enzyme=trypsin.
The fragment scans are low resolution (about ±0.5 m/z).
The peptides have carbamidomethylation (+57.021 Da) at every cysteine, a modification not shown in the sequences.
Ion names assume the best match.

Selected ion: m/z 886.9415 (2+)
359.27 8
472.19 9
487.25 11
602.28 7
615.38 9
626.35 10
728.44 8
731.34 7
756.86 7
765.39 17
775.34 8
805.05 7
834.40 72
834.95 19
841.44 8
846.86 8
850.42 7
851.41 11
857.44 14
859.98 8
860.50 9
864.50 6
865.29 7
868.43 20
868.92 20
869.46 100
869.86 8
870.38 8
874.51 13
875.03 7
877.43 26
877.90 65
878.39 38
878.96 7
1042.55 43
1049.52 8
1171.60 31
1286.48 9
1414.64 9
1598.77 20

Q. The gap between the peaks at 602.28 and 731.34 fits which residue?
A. Taking the difference yields 129.06, in agreement with glutamate (E), residue mass 129.04.

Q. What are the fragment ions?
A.
359.27 → y3 +AIR
487.25 → y4 +Q
615.38 → y5 +Q
728.44 → y6 +L
857.44 → y7 +E
1042.55 → y9 +GQ
1171.60 → y10 +E
765.39 → y14²⁺
602.28 → b6
731.34 → b7 +E
1286.48 → b12
1414.64 → b13 +Q
1598.77 → b15 +AI
472.19 → b5-NH3
877.90 → prec-H2O²⁺

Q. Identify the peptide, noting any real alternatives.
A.
- DQSGTIEGQELQQAIR - almost certain

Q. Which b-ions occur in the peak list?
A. b6, b7, b12, b13 and b15.

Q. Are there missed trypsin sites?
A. No site was missed.

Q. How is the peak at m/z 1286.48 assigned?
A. Peak m/z 1286.48 -> b12: the first 12 residues (DQSGTIEGQELQ), charge 1+.